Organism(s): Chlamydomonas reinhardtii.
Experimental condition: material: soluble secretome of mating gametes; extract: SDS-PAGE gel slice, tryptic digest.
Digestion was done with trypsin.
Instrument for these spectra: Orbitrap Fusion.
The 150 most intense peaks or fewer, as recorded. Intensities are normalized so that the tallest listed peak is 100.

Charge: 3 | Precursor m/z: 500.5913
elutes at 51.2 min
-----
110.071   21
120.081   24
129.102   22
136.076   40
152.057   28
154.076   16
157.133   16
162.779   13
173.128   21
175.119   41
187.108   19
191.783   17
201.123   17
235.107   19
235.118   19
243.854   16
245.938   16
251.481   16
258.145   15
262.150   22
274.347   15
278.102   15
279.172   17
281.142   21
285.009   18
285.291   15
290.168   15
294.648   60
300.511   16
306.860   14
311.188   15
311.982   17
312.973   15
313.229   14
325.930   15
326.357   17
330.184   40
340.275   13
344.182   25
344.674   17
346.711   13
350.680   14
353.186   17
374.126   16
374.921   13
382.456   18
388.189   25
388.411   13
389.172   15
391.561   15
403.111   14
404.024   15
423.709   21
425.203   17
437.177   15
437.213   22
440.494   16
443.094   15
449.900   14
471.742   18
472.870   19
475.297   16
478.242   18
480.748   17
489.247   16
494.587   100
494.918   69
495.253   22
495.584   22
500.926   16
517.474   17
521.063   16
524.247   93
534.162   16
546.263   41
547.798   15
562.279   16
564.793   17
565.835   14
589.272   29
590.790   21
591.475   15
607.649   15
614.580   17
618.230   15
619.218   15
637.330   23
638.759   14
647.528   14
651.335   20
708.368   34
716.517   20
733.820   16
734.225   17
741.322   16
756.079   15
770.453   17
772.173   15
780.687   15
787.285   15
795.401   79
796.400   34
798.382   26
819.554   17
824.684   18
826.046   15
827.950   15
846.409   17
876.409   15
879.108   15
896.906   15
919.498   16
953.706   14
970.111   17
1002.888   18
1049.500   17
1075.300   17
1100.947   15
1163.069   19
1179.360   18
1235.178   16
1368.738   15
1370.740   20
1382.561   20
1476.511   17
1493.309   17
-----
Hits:
1) QDKPHVSAISFDR 0.99
Modifications: none
Chemical formula: C65H102N20O21
Monoisotopic mass: 1498.7528 Da
Precursor error: -0.5 ppm
Bond coverage: 7 of 12
Source protein: Ammonium transporter (CHLRE_06g293051v5, A0A2K3DQF8)
Location: 474-486
Protein's organism: Chlamydomonas reinhardtii
Neutral mass: 1498.752 Da
Stretches of unproven order: Q1-K3, P4-V6, F11-D12
Peaks accounted for:
110.071 imm H
120.081 imm F
175.119 y1
258.145 int. VSA
294.648 b5-H2O++
344.182 b6-H2O++
344.674 b6-NH3++
353.186 b6++
388.189 b7-NH3++
423.709 b8-NH3++
437.213 y3
478.242 int. DKPH
494.587 prec-H2O+++
494.918 prec-H2O+++ iso1
495.253 prec-H2O+++ iso2
495.584 prec-H2O+++ iso3
524.247 y4
564.793 y10++
589.272 b5-NH3
637.330 y5
708.368 y6
795.401 y7
796.400 y7 iso1
846.409 b8-NH3